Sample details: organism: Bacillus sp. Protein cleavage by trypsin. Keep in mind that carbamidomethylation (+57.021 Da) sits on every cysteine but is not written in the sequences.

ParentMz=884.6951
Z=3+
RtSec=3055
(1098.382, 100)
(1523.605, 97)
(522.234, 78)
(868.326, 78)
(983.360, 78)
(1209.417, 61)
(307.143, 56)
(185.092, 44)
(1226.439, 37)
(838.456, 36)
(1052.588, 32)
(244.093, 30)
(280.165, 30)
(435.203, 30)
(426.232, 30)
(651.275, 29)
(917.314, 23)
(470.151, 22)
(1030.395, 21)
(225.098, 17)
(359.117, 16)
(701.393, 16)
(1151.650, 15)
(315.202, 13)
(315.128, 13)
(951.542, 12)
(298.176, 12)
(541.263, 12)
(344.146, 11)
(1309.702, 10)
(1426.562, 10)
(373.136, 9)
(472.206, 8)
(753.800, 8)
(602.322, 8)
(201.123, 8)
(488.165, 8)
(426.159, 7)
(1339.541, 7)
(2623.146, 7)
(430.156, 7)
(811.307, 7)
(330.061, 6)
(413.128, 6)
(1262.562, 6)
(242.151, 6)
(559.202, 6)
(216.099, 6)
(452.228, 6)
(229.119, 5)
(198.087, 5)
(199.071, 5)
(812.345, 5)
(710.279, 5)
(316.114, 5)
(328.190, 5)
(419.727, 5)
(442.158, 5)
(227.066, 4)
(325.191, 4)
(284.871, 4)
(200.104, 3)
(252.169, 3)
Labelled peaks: y2 +CK (307.143); y4 +GA (435.203); y5 +S (522.234); y6 +E (651.275); y7 +C (811.307); y8 +G (868.326); y9 +D (983.360); y10 +D (1098.382); y11 +Q (1226.439); y12 +I (1339.541); y13 +S (1426.562); y14 +P (1523.605); b3 +DGA (244.093); b4 +E (373.136); b5 +D (488.165); b6 +A (559.202); b9 +QDD (917.314); b10 +L (1030.395); y8-NH3++ (426.159); y11-NH3 (1209.417); y14-NH3++ (753.800); b5-H2O (470.151); a3 (216.099); PS internal (185.092); AQ internal (200.104); SI internal (201.123); DL internal (229.119); IQ internal (242.151); PSI-H2O internal (280.165); PSI internal (298.176); DAQ internal (315.128); AED internal (316.114); DDL internal (344.146); QDD internal (359.117); PSIQ internal (426.232); DAQD internal (430.156); QDDL internal (472.206); PSIQD internal (541.263)
Candidate sequences: {"DGAEDAQDDLVPSIQDDGCESGACK": "very strong, 99%"}
Chemical formula: C103H162N30O48S2 | Backbone bonds with an ion: 18 of 24 | Neutral mass: 2651.063 Da